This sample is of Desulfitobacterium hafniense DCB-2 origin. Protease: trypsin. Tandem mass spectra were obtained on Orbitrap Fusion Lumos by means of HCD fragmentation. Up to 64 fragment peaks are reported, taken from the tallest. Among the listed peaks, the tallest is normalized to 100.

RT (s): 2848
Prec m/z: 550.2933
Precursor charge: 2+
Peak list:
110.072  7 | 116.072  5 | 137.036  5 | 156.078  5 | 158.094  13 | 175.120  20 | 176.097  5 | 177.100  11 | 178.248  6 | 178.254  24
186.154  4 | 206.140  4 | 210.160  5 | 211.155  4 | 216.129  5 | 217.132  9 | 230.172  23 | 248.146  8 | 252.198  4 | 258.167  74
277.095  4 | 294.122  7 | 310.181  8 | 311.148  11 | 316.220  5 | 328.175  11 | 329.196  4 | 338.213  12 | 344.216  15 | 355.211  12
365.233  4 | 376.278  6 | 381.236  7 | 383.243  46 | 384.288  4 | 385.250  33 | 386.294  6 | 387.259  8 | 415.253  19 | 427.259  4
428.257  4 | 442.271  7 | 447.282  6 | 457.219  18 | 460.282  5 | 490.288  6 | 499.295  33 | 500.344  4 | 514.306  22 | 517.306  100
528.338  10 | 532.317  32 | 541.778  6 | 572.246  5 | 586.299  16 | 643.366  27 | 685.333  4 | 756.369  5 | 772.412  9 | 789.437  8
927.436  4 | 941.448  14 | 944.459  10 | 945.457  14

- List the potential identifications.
  #1 [TMT6plex]-NAIDEH[Oxidation]R	fairly confident, 90%

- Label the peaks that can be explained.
  Imm-H = 110.072 | y1-NH3 = 158.094 | y1 = 175.120 | cleaved tag = 230.172 | y2-NH3 = 311.148 | a1 = 316.220 | y2 = 328.175 | b1 = 344.216 | a2 = 387.259 | b2 = 415.253 | y3 = 457.219 | a3 = 500.344 | b3 = 528.338 | parent-NH3²⁺ = 541.778 | y4 = 572.246 | b4 = 643.366 | y5 = 685.333 | y6 = 756.369 | b5 = 772.412